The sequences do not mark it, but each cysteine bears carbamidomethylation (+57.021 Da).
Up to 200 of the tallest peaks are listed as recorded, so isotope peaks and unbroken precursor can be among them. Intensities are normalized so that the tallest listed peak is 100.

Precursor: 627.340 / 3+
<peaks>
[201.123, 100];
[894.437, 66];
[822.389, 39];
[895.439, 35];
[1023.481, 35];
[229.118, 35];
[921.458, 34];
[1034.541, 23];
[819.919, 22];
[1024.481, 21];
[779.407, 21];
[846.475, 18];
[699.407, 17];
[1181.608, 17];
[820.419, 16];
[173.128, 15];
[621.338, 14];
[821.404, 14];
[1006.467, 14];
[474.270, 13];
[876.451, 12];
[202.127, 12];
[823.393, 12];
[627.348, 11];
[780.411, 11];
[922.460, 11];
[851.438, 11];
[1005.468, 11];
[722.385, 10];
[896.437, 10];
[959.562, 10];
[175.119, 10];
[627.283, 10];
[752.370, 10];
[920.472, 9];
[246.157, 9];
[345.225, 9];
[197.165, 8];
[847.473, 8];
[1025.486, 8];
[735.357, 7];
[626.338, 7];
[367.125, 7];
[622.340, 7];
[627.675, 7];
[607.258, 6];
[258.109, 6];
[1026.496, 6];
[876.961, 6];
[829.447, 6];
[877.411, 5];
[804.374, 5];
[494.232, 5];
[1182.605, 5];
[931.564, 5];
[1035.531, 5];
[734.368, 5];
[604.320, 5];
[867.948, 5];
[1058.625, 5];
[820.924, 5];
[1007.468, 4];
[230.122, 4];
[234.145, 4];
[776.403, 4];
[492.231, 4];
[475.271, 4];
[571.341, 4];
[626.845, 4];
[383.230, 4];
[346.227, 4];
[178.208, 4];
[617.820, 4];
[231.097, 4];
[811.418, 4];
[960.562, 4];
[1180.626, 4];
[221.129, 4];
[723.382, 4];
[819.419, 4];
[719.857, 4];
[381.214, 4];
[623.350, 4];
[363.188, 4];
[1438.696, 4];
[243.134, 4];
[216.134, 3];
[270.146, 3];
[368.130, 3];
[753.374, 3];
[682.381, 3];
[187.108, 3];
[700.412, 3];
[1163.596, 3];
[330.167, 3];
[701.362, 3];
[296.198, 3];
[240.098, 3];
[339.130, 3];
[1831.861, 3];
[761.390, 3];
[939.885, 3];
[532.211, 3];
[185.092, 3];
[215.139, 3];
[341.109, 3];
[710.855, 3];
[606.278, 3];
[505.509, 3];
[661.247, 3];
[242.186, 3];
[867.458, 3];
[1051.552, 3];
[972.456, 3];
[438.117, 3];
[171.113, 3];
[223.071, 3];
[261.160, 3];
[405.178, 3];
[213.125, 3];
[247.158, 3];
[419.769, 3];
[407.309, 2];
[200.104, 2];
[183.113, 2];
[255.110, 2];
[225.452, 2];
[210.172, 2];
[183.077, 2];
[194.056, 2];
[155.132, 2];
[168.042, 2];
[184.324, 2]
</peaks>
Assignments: y3 +SEK = 363.188; y4 +E = 492.231; y5 +N[Deamidated] = 607.258; y6 +K = 735.357; y7 +S = 822.389; y8 +V = 921.458; y9 +L = 1034.541; y10 +F = 1181.608; y12 +EQ = 1438.696; y12++ = 719.857; y13++ +L = 776.403; y14++ +S = 819.919; y15++ +I = 876.451; b2 +KI = 242.186; b5 +SLE = 571.341; b6 +Q = 699.407; b7 +F = 846.475; b8 +L = 959.562; b9 +V = 1058.625; b15++ = 867.458; y7-H2O = 804.374; y10-H2O = 1163.596; y12-H2O++ = 710.855; y15-NH3++ = 867.948; b6-NH3 = 682.381; b7-NH3 = 829.447; a8 = 931.564; precursor-H2O+++ = 621.338; internal SLE = 330.167; internal EQF = 405.178; b6 13C = 700.412; y14++ 13C = 820.419; y14++ 13C2 = 820.924; y7 13C = 823.393; b7 13C = 847.473; y15++ 13C = 876.961; y8 13C = 922.460; b8 13C = 960.562; y10 13C = 1182.605
Candidate sequences:
* KISLEQFLVSKN[Deamidated]ESEK (95%)
PTMs: deamidation on N12
Share of listed intensity explained: 32%
Bonds covered: 14 of 15
Source protein: Hypothetical lipoprotein (Fjoh_1393, A5FK44)
Protein's organism: Flavobacterium johnsoniae
Order taken from the database: S14-E15

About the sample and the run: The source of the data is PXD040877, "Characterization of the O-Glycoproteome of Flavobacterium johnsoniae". The material is from Flavobacterium johnsoniae UW101. Experimental condition: strain: UW101; extract: SDS-PAGE gel bands, trypsin digest. The proteins underwent trypsin digestion. The instrument used was Orbitrap Fusion Lumos.